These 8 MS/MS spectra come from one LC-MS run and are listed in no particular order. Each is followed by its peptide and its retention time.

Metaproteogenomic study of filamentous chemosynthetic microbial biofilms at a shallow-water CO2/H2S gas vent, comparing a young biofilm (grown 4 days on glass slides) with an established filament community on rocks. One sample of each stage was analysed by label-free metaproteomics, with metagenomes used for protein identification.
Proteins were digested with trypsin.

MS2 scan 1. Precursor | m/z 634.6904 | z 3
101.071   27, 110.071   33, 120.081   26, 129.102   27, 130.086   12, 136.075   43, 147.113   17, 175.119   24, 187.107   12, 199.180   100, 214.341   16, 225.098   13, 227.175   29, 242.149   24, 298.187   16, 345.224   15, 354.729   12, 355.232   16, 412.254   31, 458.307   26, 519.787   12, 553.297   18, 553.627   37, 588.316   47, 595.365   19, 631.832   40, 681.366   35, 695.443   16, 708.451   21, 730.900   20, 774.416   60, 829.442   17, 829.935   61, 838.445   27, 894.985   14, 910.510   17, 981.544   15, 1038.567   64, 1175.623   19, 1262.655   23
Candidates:
1. LLQSVVSHGASDLHLVAR (firm, 99%)
Fragment annotation:
175.12: y1+
345.22: y3+
458.31: y4+
595.37: y5+
298.19: y5++
708.45: y6+
354.73: y6++
910.51: y8+
981.54: y9+
1038.57: y10+
519.79: y10++
1175.62: y11+
588.32: y11++
1262.66: y12+
631.83: y12++
681.37: y13++
730.90: y14++
774.42: y15++
838.45: y16++
894.99: y17++
227.18: b2+
355.23: b3+
829.44: y16-H2O++
829.94: y16-NH3++
199.18: a2+
187.11: int SV
225.10: int SH
242.15: int LQ
101.07: imm. Q
110.07: imm. H
Recorded at 108.8 min

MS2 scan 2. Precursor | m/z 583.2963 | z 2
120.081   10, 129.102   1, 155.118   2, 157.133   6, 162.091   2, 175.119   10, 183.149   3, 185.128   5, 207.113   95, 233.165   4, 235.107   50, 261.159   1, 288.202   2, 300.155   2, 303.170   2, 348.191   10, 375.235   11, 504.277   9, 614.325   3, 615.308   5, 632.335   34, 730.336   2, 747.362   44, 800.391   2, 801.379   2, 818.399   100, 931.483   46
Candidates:
1. SFIADQESLR (firm, 99%)
Fragment annotation:
175.12: y1+
288.20: y2+
375.24: y3+
504.28: y4+
632.34: y5+
747.36: y6+
818.40: y7+
931.48: y8+
235.11: b2+
348.19: b3+
614.33: y5-H2O+
615.31: y5-NH3+
730.34: y6-NH3+
800.39: y7-H2O+
801.38: y7-NH3+
207.11: a2+
157.13: int IA-CO
185.13: int IA
233.17: int FI-CO
261.16: int FI
300.16: int IAD
120.08: imm. F
Recorded at 76.2 min

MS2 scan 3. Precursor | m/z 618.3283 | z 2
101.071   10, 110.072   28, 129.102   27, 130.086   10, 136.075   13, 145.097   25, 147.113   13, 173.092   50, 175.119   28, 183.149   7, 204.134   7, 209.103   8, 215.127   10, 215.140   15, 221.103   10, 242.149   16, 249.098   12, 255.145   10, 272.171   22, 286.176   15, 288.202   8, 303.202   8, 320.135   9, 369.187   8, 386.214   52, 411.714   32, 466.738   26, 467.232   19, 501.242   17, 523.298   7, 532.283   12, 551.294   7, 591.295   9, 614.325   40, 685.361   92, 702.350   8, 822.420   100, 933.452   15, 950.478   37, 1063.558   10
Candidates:
1. TAIQHALDNPR (firm, 99%)
Fragment annotation:
175.12: y1+
272.17: y2+
386.21: y3+
501.24: y4+
614.33: y5+
685.36: y6+
822.42: y7+
411.71: y7++
950.48: y8+
1063.56: y9+
532.28: y9++
173.09: b2+
286.18: b3+
551.29: b5+
255.15: y2-NH3+
369.19: y3-NH3+
933.45: y8-NH3+
466.74: y8-H2O++
467.23: y8-NH3++
145.10: a2+
523.30: a5+
209.10: int HA
242.15: int IQ
101.07: imm. Q
110.07: imm. H
Recorded at 48.1 min

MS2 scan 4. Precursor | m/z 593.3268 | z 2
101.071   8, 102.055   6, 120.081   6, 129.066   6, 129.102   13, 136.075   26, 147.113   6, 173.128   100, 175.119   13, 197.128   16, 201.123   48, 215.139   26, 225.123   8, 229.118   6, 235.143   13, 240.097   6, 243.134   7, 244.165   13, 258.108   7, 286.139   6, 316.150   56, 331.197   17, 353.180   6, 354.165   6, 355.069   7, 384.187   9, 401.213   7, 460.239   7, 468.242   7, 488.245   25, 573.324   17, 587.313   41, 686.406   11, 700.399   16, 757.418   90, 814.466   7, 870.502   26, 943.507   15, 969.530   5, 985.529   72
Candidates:
1. TVDIGIVSPER (firm, 99%)
Fragment annotation:
175.12: y1+
401.21: y3+
488.25: y4+
587.31: y5+
700.40: y6+
757.42: y7+
870.50: y8+
985.53: y9+
201.12: b2+
316.15: b3+
384.19: y3-NH3+
468.24: b5-H2O+
173.13: a2+
229.12: int DI
286.14: int DIG
102.06: imm. E
Recorded at 92.9 min

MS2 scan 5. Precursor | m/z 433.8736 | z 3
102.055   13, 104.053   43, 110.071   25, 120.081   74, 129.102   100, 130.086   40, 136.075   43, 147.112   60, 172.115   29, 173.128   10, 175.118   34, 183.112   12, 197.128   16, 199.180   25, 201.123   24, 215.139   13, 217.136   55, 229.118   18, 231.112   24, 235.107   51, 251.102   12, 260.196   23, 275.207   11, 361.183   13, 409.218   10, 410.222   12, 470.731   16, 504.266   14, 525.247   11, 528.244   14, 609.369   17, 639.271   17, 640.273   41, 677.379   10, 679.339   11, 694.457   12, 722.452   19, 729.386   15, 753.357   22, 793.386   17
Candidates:
1. MLDFNEQM(ox)KK (firm, 99%)
Fragment annotation:
147.11: y1+
275.21: y2+
679.34: y5+
793.39: y6+
470.73: y7++
528.24: y8++
129.10: y1-H2O+
130.09: y1-NH3+
729.39: y6-CH4SO+
217.14: a2+
102.06: imm. E
104.05: imm. M
120.08: imm. F
Recorded at 55.7 min

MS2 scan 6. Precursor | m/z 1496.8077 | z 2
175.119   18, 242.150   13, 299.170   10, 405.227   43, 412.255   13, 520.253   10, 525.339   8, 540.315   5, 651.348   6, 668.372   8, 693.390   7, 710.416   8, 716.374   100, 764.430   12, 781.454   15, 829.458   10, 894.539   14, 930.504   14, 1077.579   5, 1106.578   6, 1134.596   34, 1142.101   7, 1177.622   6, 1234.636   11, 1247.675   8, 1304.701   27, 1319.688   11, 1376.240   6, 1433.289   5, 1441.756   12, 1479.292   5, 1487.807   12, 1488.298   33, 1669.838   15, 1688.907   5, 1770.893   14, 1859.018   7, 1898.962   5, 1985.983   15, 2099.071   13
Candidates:
1. GALIGINAAILSQTGGNHGIGFTIPVDMVR (firm, 99%)
Fragment annotation:
175.12: y1+
405.23: y3+
520.25: y4+
716.37: y6+
829.46: y7+
930.50: y8+
1077.58: y9+
1134.60: y10+
1247.68: y11+
1304.70: y12+
1441.76: y13+
1669.84: y16+
1770.89: y17+
1898.96: y18+
1985.98: y19+
2099.07: y20+
1106.58: y21++
1142.10: y22++
1177.62: y23++
1234.64: y24++
1319.69: y26++
1376.24: y27++
242.15: b3+
412.26: b5+
525.34: b6+
710.42: b8+
781.45: b9+
894.54: b10+
1688.91: b18+
1859.02: b20+
693.39: b8-NH3+
764.43: b9-NH3+
1487.81: prec-H2O++
1488.30: prec-NH3++
299.17: int INA
Recorded at 152.4 min

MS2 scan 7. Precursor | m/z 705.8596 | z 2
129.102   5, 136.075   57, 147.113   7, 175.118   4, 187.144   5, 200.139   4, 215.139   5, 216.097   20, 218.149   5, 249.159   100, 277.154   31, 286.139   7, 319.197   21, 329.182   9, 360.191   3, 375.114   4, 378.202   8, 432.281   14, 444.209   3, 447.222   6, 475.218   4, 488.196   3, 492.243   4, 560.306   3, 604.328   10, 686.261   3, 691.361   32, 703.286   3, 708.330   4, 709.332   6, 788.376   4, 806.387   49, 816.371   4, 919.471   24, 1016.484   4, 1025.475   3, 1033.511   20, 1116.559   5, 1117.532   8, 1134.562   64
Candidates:
1. YITNLDSGDITAK (firm, 99%)
Fragment annotation:
147.11: y1+
218.15: y2+
319.20: y3+
432.28: y4+
604.33: y6+
691.36: y7+
806.39: y8+
919.47: y9+
1033.51: y10+
1134.56: y11+
277.15: b2+
378.20: b3+
492.24: b4+
129.10: y1-H2O+
200.14: y2-H2O+
788.38: y8-H2O+
1016.48: y10-NH3+
1116.56: y11-H2O+
1117.53: y11-NH3+
360.19: b3-H2O+
475.22: b4-NH3+
249.16: a2+
187.14: int IT-CO
215.14: int IT
216.10: int TN
286.14: int GDI
329.18: int ITN
375.11: int DSGD
444.21: int TNLD
136.08: imm. Y
Recorded at 82.3 min

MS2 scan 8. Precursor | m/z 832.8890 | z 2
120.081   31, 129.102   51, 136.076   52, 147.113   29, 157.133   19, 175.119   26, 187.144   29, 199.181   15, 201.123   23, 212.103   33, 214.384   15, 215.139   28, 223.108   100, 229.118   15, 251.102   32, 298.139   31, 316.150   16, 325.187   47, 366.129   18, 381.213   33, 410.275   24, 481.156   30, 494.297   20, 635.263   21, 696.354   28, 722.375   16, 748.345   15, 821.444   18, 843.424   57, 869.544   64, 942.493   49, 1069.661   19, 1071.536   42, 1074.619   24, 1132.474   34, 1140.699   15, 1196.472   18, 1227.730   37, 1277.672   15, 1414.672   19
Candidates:
1. SYDDLEVFSDISFK (firm, 99%)
Fragment annotation:
147.11: y1+
381.21: y3+
494.30: y4+
696.35: y6+
843.42: y7+
942.49: y8+
1071.54: y9+
1414.67: y12+
251.10: b2+
366.13: b3+
481.16: b4+
129.10: y1-H2O+
223.11: a2+
201.12: int IS
229.12: int DL
298.14: int SDI-H2O
316.15: int SDI
120.08: imm. F
136.08: imm. Y
Recorded at 142.7 min